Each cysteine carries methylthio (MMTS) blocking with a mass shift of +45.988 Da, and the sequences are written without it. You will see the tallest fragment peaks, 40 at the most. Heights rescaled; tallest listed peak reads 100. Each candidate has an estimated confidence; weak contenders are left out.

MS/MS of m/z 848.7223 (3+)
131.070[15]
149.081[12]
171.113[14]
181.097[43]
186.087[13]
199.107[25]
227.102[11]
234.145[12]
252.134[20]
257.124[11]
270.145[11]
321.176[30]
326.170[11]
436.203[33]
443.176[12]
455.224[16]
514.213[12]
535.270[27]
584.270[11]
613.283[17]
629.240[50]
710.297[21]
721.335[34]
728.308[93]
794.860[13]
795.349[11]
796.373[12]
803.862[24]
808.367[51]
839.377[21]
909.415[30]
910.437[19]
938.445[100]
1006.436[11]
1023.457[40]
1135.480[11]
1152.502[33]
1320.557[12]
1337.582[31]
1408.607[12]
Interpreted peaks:
234.145 → y2 +SK
321.176 → y3 +S
436.203 → y4 +D
535.270 → y5 +V
721.335 → y7 +GE
808.367 → y8 +S
909.415 → y9 +T
1023.457 → y10 +N
1152.502 → y11 +E
1337.582 → y13 +GQ
1408.607 → y14 +A
803.862 → y16 2+ +PT
326.170 → b3 +VPE
613.283 → b6 +SEA
728.308 → b7 +D
938.445 → b9 +PL
1006.436 → y10-NH3
1135.480 → y11-NH3
1320.557 → y13-NH3
794.860 → y16-H2O 2+
795.349 → y16-NH3 2+
710.297 → b7-H2O
171.113 → int. PT-CO
181.097 → int. PT-H2O
186.087 → int. GQ
199.107 → int. PT
227.102 → int. PE
252.134 → int. PTA-H2O
257.124 → int. AGQ
270.145 → int. PTA
443.176 → int. PESE
455.224 → int. PTAGQ
514.213 → int. PESEA
584.270 → int. PTAGQE
629.240 → int. PESEAD
Ranking:
  VPESEADPLPTAGQENTSGEVDSSK 99%
Mods: none | Molecular formula: C104H166N28O46 | Matched intensity: 92% | Backbone bonds with an ion: 15 of 24 | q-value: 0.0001 | Species: Marchantia polymorpha

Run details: This one is from Marchantia polymorpha. Digestion protease: trypsin. Fragment spectra were generated by HCD and measured on Orbitrap Exploris 480.